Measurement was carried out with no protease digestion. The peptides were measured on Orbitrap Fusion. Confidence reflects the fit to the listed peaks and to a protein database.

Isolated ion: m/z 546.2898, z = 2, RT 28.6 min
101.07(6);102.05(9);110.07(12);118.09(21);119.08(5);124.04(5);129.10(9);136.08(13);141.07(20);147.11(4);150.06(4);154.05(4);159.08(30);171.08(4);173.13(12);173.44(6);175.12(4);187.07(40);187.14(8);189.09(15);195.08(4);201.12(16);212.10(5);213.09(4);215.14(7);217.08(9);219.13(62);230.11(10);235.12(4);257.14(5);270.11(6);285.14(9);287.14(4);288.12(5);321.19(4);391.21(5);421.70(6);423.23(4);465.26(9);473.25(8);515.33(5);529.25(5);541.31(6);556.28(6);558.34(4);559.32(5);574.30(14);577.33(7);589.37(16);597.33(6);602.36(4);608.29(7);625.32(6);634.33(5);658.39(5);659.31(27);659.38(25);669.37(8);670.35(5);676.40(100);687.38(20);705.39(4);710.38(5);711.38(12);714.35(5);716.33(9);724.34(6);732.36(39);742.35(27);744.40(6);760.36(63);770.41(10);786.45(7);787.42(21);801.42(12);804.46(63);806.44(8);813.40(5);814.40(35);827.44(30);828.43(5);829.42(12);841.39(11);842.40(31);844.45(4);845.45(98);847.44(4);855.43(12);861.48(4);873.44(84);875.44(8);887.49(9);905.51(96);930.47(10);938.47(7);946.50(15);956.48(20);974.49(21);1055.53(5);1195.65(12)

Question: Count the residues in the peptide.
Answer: 10 amino acid residues.

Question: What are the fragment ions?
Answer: 118.09 y1+ +V | 219.13 y2+ +T | 589.37 y5+ +RTI | 676.40 y6+ +S | 804.46 y7+ +Q | 905.51 y8+ +T | 187.07 b2+ +GE | 288.12 b3+ +T | 659.31 b6+ +QSR | 760.36 b7+ +T | 873.44 b8+ +I | 974.49 b9+ +T | 201.12 y2-H2O+ | 658.39 y6-H2O+ | 786.45 y7-H2O+ | 787.42 y7-NH3+ | 887.49 y8-H2O+ | 270.11 b3-H2O+ | 742.35 b7-H2O+ | 855.43 b8-H2O+ | 956.48 b9-H2O+ | 159.08 a2+ | 732.36 a7+ | 845.45 a8+ | 946.50 a9+ | 187.14 internal TI-CO | 212.10 internal TQ-H2O | 215.14 internal TI | 230.11 internal TQ | 473.25 internal TQSR | 101.07 imm. Q | 102.05 imm. E

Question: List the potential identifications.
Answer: GETQSRTITV
Confidence in the match: very high

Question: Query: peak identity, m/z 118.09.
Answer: mz=118.09; ion=y1+; description=the last residue (V), charge 1+